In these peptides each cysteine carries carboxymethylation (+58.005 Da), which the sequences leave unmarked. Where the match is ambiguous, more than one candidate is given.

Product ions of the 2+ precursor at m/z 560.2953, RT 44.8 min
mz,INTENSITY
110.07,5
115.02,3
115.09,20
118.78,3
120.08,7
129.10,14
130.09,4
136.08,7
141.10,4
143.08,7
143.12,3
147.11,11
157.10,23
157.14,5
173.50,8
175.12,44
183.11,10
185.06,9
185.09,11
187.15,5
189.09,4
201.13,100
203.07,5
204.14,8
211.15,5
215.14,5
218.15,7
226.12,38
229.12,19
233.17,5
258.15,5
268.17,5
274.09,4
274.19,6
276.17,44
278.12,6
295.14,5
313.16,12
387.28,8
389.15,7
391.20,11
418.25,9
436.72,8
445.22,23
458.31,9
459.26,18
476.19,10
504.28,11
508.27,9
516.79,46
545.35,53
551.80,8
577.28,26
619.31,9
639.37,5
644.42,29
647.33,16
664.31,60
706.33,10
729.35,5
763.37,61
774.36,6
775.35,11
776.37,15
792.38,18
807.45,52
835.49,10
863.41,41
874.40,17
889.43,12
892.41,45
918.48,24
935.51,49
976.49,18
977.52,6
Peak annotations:
157.10  a2+
175.12  y1+
185.09  b2+
258.15  VSA internal
274.19  y2+
295.14  b3-H2O+
313.16  b3+
387.28  y3+
458.31  y4+
459.26  y8-H2O++
476.19  b4+
508.27  y9-NH3++
516.79  y9++
545.35  y5+
644.42  y6+
807.45  y7+
918.48  y8-NH3+
935.51  y8+
Assignment: SPQM(diox)VSAIVR
Posterior probability: 0.90
Molecular formula: C46H82N14O16S
Theoretical neutral mass: 1118.5754 Da
Precursor mass error: +0.6 ppm
Intensity explained: 33%
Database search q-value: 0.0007
Stretches of unproven order: none

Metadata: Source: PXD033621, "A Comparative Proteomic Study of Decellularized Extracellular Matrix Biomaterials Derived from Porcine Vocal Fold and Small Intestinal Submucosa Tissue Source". Source species: Sus scrofa. The sample was digested using trypsin. Recorded on Orbitrap Fusion.